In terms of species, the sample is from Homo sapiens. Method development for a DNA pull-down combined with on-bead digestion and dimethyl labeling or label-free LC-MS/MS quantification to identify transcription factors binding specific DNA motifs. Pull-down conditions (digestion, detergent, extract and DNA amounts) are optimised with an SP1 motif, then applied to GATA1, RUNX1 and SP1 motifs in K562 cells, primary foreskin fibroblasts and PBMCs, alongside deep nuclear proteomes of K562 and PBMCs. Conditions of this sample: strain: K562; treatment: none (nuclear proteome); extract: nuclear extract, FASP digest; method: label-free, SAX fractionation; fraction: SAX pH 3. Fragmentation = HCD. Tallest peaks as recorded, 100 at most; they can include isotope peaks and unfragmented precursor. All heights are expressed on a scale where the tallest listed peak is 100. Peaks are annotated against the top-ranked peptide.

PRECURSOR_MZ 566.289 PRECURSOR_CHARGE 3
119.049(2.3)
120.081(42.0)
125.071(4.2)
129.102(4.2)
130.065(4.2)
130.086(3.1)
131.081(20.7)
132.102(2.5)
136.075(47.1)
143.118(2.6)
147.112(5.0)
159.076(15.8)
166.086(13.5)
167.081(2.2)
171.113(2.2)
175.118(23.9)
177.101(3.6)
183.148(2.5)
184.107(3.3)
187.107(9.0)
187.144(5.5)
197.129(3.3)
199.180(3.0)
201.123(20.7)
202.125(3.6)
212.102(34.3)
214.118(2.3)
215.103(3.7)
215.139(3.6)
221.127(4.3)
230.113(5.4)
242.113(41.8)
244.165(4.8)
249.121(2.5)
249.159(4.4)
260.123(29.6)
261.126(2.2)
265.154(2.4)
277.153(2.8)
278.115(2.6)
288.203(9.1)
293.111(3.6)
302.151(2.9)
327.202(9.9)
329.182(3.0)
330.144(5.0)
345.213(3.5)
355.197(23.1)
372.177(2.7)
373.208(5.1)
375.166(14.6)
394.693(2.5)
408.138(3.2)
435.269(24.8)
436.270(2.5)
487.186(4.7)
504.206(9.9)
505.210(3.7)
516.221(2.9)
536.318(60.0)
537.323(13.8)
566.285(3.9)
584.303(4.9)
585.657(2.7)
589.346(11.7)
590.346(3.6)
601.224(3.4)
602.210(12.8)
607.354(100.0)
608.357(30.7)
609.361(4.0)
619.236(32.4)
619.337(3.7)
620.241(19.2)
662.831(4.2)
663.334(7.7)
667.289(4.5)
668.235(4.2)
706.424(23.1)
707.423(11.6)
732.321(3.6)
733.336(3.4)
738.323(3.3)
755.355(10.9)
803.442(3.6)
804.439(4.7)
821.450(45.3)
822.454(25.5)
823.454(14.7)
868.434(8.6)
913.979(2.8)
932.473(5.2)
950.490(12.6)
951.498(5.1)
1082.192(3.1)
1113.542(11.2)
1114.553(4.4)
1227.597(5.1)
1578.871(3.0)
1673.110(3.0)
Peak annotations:
175.118,y1 +R
288.203,y2 +L
435.269,y3 +F
536.318,y4 +T
607.354,y5 +A
706.424,y6 +V
821.450,y7 +D
950.490,y8 +E
1227.597,y10 +NY
662.831,y11++ +P
159.076,b2 +SA
260.123,b3 +T
373.208,b4 +L
584.303,b6 +PN
589.346,y5-H2O
803.442,y7-H2O
932.473,y8-H2O
242.113,b3-H2O
355.197,b4-H2O
131.081,a2
345.213,a4
566.285,precursor+++
143.118,internal-VA-CO
171.113,internal-VA
184.107,internal-PN-CO
187.107,internal-DV-CO
187.144,internal-TL-CO
197.129,internal-TL-H2O
212.102,internal-PN
215.103,internal-DV
215.139,internal-TL
221.127,internal-TF-CO
249.121,internal-TF
278.115,internal-NY
293.111,internal-YE
375.166,internal-PNY
408.138,internal-YED
504.206,internal-PNYE
619.236,internal-PNYED
120.081,imm F
136.075,imm Y
261.126,b3 iso1
436.270,y3 iso1
505.210,internal-PNYE iso1
537.323,y4 iso1
590.346,y5-H2O iso1
608.357,y5 iso1
609.361,y5 iso2
620.241,internal-PNYED iso1
707.423,y6 iso1
822.454,y7 iso1
823.454,y7 iso2
951.498,y8 iso1
Peptide call: SATLPNYEDVATFLR
ID confidence: 99%
Mods: none
Molecular formula: C76H117N19O25
Calculated monoisotopic mass: 1695.8468 Da
Explained intensity: 78%
Bonds covered: 13 of 14
Protein: U5 small nuclear ribonucleoprotein 200 kDa helicase (SNRNP200, O75643)
Protein positions: 652-666
Organism: Homo sapiens
Observed mass: 1695.845 Da